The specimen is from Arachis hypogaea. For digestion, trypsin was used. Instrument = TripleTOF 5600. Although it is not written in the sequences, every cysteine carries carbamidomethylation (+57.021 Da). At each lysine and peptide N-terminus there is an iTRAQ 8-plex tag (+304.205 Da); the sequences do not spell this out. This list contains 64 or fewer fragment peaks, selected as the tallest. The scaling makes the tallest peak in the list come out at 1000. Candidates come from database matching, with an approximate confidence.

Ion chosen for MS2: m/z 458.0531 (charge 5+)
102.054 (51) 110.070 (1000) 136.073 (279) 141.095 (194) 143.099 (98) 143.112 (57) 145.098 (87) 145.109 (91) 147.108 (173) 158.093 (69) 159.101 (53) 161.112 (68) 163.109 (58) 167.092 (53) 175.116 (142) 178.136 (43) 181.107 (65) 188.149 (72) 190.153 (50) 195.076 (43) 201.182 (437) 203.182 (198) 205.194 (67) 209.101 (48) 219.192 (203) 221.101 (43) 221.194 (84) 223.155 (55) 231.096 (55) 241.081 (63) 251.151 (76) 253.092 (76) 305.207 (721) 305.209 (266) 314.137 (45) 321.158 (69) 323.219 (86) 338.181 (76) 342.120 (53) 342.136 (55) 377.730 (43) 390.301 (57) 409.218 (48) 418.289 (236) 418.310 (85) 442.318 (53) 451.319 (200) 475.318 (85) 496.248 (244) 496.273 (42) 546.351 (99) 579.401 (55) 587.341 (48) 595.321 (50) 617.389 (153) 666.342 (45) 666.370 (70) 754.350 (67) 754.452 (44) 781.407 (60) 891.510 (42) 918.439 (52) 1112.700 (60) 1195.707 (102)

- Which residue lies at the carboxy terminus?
  That is arginine (R).

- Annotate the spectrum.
  175.116  y1
338.181  y2
409.218  y3
496.248  y4
595.321  y5
666.370  y6
918.439  y8
418.289  b1
475.318  b2
546.351  b3
617.389  b4
754.452  b5
377.730  b5^2+
158.093  y1-NH3
321.158  y2-NH3
390.301  a1
110.070  Imm-H
136.073  Imm-Y
305.209  intact tag

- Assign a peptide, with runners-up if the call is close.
  1) LGAAHLGLGHHHDAVSAYR | very strong

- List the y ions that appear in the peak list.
  y1, y2, y3, y4, y5, y6 and y8.

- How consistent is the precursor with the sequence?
  +9.0 ppm, based on a calculated m/z of 458.0490.

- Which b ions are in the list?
  b1, b2, b3, b4 and b5.